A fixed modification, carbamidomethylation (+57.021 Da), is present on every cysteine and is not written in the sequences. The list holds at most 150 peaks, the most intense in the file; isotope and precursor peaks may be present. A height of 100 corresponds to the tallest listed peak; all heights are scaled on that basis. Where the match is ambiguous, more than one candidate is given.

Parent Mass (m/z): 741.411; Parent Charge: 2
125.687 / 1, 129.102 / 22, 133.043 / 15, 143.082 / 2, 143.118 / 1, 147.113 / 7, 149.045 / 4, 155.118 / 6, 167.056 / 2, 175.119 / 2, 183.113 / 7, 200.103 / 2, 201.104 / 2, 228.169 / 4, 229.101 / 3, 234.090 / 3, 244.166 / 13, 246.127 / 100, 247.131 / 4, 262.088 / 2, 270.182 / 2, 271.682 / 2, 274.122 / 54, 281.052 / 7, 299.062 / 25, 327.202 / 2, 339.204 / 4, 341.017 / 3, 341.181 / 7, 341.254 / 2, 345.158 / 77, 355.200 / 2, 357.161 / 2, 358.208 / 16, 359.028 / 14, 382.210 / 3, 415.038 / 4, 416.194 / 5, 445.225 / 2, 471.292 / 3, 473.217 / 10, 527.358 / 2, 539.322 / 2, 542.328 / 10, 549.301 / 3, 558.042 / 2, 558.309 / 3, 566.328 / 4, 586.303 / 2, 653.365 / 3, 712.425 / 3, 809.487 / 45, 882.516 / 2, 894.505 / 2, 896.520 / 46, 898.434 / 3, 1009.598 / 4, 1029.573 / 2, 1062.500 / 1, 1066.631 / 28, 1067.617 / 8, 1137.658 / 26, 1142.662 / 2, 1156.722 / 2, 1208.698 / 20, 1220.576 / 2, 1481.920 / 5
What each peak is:
147.113 → y1
244.166 → y2
358.208 → y3
471.292 → y4
542.328 → y5
809.487 → y8
896.520 → y9
1009.598 → y10
1066.631 → y11
1137.658 → y12
1208.698 → y13
274.122 → b2
345.158 → b3
416.194 → b4
473.217 → b5
586.303 → b6
129.102 → y1-H2O
341.181 → y3-NH3
133.043 → a1
246.127 → a2
445.225 → a5
558.309 → a6
143.082 → internal AA
200.103 → internal AAG
339.204 → internal PGIA
355.200 → internal GISP
566.328 → internal PGIAIN
247.131 → a2 13C
Proposed sequence: CLAAGISPGIAINPK - almost certain
Modified residues: only the fixed ones
Intensity explained: 78%
Bonds covered: 11 of 14

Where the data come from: Source species: Nitrososphaera viennensis EN76. Sample details: strain: EN76; material: cells; treatment: copper limitation (TETA chelator); time: 13 days; extract: TRIzol protein extract. The peptides come from proteins digested with trypsin. Note that the instrument was Q Exactive Plus. Charge deconvolution was applied to those fragments whose charge was readable.